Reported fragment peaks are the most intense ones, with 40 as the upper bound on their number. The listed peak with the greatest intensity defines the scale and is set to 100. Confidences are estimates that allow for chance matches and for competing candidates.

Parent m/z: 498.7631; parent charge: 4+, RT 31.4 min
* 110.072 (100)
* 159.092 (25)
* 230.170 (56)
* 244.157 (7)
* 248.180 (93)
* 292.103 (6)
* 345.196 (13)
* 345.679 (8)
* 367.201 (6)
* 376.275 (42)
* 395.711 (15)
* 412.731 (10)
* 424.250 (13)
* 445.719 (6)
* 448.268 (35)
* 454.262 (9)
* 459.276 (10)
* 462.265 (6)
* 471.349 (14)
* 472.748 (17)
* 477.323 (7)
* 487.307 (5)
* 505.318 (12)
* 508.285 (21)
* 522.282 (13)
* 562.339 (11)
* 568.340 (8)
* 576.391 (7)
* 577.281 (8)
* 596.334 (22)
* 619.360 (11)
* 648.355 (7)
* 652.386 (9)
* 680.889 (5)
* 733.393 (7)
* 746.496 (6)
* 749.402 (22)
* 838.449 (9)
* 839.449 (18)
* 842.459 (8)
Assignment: (tmt)-TGAHHGPGVWGSGGEK(tmt) (firm, 99%)
PTMs: a TMT 6/10/11-plex tag on the N-terminus and a TMT 6/10/11-plex tag on K16 | Formula: C82[13C]8H136N24[15N]2O25 | Calculated monoisotopic mass: 1991.0379 Da | Share of listed intensity explained: 52% | Backbone bonds with an ion: 10 of 15 | Neutral mass: 1991.023 Da
Fragment annotation:
m/z 376.275: y(1) +K(tmt)
m/z 505.318: y(2) +E
m/z 562.339: y(3) +G
m/z 619.360: y(4) +G
m/z 459.276: b(3) +(tmt)-TGA
m/z 596.334: b(4) +H
m/z 733.393: b(5) +H
m/z 367.201: b(5)(2+)
m/z 395.711: b(6)(2+) +G
m/z 472.748: b(8)(2+) +PG
m/z 522.282: b(9)(2+) +V
m/z 487.307: y(2)-H2O
m/z 244.157: y(2)-H2O(2+)
m/z 568.340: a(4)
m/z 110.072: imm. H
m/z 159.092: imm. W
m/z 230.170: cleaved tag

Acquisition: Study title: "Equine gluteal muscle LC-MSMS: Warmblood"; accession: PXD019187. The analysed material came from Equus caballus. Protein digestion was performed with trypsin. Instrument: Q Exactive HF.